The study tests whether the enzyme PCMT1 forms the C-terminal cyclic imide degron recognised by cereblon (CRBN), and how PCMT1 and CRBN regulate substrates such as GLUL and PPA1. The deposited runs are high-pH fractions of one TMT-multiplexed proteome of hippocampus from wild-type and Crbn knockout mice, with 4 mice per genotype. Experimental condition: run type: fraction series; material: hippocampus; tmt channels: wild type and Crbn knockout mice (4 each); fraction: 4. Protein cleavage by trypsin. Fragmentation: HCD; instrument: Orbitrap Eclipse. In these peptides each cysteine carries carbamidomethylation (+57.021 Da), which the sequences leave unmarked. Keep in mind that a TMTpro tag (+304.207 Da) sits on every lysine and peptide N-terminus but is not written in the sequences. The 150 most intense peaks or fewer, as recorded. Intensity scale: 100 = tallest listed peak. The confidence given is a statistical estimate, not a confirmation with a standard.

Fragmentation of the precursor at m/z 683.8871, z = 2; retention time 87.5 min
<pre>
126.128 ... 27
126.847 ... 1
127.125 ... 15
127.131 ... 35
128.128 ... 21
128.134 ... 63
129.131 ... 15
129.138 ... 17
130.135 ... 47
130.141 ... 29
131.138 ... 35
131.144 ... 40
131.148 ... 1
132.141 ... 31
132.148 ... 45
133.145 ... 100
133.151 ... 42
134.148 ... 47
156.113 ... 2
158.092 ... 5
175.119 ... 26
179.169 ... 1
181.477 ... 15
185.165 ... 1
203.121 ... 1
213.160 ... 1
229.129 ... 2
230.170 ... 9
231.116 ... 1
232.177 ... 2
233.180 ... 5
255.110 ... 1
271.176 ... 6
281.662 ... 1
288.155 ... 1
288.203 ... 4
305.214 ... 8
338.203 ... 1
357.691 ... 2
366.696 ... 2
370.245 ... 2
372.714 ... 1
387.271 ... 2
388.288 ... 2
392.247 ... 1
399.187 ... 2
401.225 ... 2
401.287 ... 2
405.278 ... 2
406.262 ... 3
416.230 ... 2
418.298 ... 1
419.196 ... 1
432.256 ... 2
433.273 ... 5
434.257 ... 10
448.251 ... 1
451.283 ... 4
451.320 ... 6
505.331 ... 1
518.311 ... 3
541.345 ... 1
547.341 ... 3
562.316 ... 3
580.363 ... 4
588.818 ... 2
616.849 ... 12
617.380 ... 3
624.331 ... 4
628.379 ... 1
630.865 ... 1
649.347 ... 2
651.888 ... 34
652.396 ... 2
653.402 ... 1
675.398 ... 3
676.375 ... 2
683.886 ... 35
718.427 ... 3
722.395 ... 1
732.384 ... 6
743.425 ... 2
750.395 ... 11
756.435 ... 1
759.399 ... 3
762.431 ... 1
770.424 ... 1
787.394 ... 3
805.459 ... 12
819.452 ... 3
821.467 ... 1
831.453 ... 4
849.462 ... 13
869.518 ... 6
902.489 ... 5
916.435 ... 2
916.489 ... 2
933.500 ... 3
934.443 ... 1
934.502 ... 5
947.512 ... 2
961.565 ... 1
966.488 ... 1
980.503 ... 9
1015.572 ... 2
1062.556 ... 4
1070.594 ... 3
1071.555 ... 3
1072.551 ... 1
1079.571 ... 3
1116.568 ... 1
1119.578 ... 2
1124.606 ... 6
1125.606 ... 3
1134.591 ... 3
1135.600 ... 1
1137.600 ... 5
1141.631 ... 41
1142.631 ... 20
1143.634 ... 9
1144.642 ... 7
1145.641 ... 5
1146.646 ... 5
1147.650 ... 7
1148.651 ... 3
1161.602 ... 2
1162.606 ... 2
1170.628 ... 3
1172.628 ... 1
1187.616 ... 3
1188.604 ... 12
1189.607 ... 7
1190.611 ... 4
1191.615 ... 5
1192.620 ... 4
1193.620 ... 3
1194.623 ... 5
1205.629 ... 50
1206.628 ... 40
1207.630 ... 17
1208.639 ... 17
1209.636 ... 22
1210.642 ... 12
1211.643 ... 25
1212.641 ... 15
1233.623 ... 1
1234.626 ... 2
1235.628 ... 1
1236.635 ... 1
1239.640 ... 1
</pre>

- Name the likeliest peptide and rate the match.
  QESTVMVLR
Confidence: 99%
Could also be: nothing close

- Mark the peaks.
  tag reporter 126.13
tag reporter 127.13
tag reporter 127.13
tag reporter 128.13
tag reporter 128.13
tag reporter 129.13
tag reporter 129.14
tag reporter 130.14
tag reporter 130.14
tag reporter 131.14
tag reporter 131.14
tag reporter 131.15
tag reporter 132.14
tag reporter 132.15
tag reporter 133.15
tag reporter 133.15
tag reporter 134.15
y1-NH3 158.09
y1 175.12
y2-NH3 271.18
internal-STV 288.16
y2 288.20
whole tag 305.21
y3-NH3 370.25
y3 387.27
a1 405.28
internal-STVM 419.20
b1 433.27
y4 518.31
b2 562.32
y5 617.38
b3 649.35
p++ 683.89
y6 718.43
a4 722.40
b4-H2O 732.38
b4 750.40
y7 805.46
a5 821.47
b5-H2O 831.45
b5 849.46
y8-H2O 916.49
y8 934.50
b6 980.50
b7 1079.57